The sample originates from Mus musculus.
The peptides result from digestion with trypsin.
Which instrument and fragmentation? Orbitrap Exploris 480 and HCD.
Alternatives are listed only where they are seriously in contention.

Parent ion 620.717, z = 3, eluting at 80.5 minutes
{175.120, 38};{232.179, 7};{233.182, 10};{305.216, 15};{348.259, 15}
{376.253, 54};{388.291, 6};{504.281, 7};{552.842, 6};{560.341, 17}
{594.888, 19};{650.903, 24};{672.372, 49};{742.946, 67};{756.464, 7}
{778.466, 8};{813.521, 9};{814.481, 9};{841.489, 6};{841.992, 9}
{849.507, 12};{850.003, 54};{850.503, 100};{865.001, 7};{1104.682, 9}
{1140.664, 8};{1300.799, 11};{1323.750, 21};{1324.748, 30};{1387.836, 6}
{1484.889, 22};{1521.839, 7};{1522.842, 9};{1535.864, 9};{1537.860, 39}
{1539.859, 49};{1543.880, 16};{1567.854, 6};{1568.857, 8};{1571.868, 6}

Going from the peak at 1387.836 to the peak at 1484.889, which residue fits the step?
Delta = 97.053; match: proline (P) (residue mass 97.053).

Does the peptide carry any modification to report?
Yes, it has a TMTpro tag on the N-terminus and a TMTpro tag on K6.

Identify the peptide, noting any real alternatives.
[+304.2071]-APSPVK[+304.2071]PASLER
Estimated confidence: 99%

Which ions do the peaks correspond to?
m/z 175.120: y1
m/z 305.216: whole tag
m/z 348.259: a1
m/z 376.253: b1
m/z 504.281: y4
m/z 552.842: y7²⁺
m/z 560.341: b3
m/z 594.888: b6²⁺
m/z 650.903: y9²⁺
m/z 672.372: y6
m/z 742.946: y11²⁺
m/z 756.464: b5
m/z 813.521: int(PSPVK[+304.2071])
m/z 1104.682: y7
m/z 1300.799: y9
m/z 1387.836: y10
m/z 1484.889: y11

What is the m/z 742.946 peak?
The ion at m/z 742.946 is y11²⁺, corresponding to the last 11 residues (PSPVKPASLER), charge 2+.

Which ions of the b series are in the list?
b1, b3, b5 and b6.